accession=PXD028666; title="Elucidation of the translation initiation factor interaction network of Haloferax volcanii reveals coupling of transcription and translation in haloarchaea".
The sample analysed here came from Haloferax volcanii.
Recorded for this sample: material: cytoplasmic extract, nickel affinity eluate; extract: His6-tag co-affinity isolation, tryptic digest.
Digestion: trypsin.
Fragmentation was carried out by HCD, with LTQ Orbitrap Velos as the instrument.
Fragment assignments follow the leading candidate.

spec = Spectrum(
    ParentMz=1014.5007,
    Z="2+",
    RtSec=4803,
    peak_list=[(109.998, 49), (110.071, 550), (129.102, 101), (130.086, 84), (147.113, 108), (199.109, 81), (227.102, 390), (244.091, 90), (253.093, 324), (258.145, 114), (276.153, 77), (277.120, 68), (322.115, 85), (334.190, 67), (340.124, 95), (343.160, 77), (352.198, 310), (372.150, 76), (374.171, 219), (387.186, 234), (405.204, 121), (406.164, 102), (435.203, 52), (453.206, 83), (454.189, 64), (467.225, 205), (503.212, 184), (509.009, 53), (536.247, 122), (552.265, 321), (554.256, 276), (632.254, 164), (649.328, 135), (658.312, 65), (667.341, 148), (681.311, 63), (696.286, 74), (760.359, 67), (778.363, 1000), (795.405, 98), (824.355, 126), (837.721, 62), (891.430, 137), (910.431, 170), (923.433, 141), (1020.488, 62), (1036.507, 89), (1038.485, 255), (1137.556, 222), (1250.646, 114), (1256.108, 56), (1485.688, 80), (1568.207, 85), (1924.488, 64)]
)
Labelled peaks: 110.071 -> H immonium; 129.102 -> y1-H2O; 130.086 -> y1-NH3; 147.113 -> y1; 199.109 -> int(PE-CO); 227.102 -> int(PE); 244.091 -> int(QD); 253.093 -> int(HD); 258.145 -> y2-H2O; 276.153 -> y2; 277.120 -> int(EF); 322.115 -> int(HDS-H2O); 334.190 -> b3-H2O; 340.124 -> int(HDS); 343.160 -> int(DQV); 352.198 -> b3; 372.150 -> int(QDQ); 374.171 -> int(PEF); 387.186 -> y3-H2O; 405.204 -> y3; 406.164 -> int(EFE); 453.206 -> int(LHDS); 467.225 -> b4; 503.212 -> int(PEFE); 536.247 -> b5-H2O; 552.265 -> y4; 554.256 -> b5; 632.254 -> int(PEFEE); 649.328 -> b6-H2O; 667.341 -> b6; 681.311 -> y5; 760.359 -> y6-H2O; 778.363 -> y6; 795.405 -> b7; 910.431 -> b8; 1020.488 -> b9-H2O; 1038.485 -> b9; 1137.556 -> b10; 1250.646 -> b11
Peptide candidates:
1. TLHDSIQDQVIPEFEEK	99%
PTMs: none
Monoisotopic mass: 2026.9848 Da
Error: +1.0 ppm
Explained intensity: 86%
Source protein: Uncharacterized protein (FQA18_07910, A0A558GBP1)
Residues: 26-42
Organism: Haloferax volcanii